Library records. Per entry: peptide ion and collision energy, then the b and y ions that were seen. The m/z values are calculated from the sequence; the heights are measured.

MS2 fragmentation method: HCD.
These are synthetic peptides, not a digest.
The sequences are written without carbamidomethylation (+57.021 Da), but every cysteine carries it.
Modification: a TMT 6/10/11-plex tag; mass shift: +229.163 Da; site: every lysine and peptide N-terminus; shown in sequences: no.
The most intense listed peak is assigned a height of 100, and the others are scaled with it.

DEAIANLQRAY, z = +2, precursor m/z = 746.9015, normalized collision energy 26
m/z=253.118; h=9; ann=y2
m/z=345.197; h=50; ann=b1
m/z=409.219; h=10; ann=y3
m/z=474.240; h=47; ann=b2
m/z=537.278; h=8; ann=y4
m/z=545.277; h=45; ann=b3
m/z=620.846; h=100; ann=b9++
m/z=650.362; h=12; ann=y5
m/z=656.365; h=59; ann=b10++
m/z=658.361; h=55; ann=b4
m/z=729.398; h=53; ann=b5
m/z=764.405; h=18; ann=y6
m/z=835.442; h=42; ann=y7
m/z=843.441; h=56; ann=b6
m/z=948.526; h=28; ann=y8
m/z=956.525; h=32; ann=b7
m/z=1019.563; h=44; ann=y9
m/z=1084.584; h=19; ann=b8
m/z=1148.606; h=64; ann=y10

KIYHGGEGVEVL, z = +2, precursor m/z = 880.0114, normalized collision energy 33
m/z=231.170; h=1; ann=y2
m/z=557.842; h=5; ann=b6++
m/z=587.428; h=5; ann=b1
m/z=622.364; h=19; ann=b7++
m/z=650.874; h=36; ann=b8++
m/z=700.409; h=36; ann=b9++
m/z=700.512; h=3; ann=b2
m/z=764.930; h=100; ann=b10++
m/z=814.464; h=35; ann=b11++
m/z=863.576; h=5; ann=b3
m/z=896.447; h=3; ann=y9
m/z=1000.634; h=5; ann=b4
m/z=1057.656; h=1; ann=b5
m/z=1243.720; h=1; ann=b7

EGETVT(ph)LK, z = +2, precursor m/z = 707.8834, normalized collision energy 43
m/z=359.213; h=81; ann=b1
m/z=376.276; h=100; ann=y1
m/z=416.234; h=26; ann=b2
m/z=489.360; h=48; ann=y2
m/z=545.277; h=78; ann=b3
m/z=646.325; h=52; ann=b4
m/z=745.393; h=25; ann=b5

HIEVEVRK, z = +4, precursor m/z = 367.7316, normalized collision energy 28
m/z=184.118; h=13; ann=b1++
m/z=240.660; h=3; ann=b2++
m/z=266.692; h=1; ann=y2++
m/z=305.182; h=19; ann=b3++
m/z=316.226; h=45; ann=y3++
m/z=354.716; h=6; ann=b4++
m/z=364.884; h=2; ann=b7+++
m/z=367.229; h=100; ann=b1
m/z=367.899; h=13; ann=y7+++
m/z=376.276; h=7; ann=y1
m/z=380.748; h=14; ann=y4++
m/z=419.237; h=5; ann=b5++
m/z=430.282; h=67; ann=y5++
m/z=480.313; h=8; ann=b2
m/z=494.803; h=99; ann=y6++
m/z=551.345; h=16; ann=y7++
m/z=609.356; h=6; ann=b3
m/z=708.424; h=1; ann=b4